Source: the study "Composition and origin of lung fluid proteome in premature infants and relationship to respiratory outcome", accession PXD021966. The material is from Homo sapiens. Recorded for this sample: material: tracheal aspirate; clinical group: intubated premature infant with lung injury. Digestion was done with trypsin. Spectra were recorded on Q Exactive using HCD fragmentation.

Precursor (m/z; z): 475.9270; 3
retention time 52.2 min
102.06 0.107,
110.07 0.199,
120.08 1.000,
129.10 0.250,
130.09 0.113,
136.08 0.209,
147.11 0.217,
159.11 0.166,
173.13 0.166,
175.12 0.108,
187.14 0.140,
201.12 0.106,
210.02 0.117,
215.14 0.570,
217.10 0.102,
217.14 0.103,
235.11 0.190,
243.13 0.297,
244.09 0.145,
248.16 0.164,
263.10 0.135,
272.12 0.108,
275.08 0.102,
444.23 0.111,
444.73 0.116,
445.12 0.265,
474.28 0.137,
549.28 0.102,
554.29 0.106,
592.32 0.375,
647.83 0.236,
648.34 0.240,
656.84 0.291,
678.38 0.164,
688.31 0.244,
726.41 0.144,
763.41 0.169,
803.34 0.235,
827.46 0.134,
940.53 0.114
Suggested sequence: LENELTHDIITK (99%)
Elemental formula: C62H104N16O22
Bond coverage: 7 of 11
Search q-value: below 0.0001
Protein match: Alpha-1-antitrypsin (SERPINA1, P01009)
Residues: 287-298
Residues the ladder does not order: N3-E4, H7-I10
Interpreted peaks: imm(E) (102.06), imm(H) (110.07), y(1)-H2O (129.10), y(1)-NH3 (130.09), y(1) (147.11), a(2) (215.14), b(2) (243.13), y(2) (248.16), y(10)++ (592.32), y(11)-H2O++ (647.83), y(11)-H2O++ iso1 (648.34), y(11)++ (656.84), y(6) (726.41), y(7) (827.46), y(8) (940.53)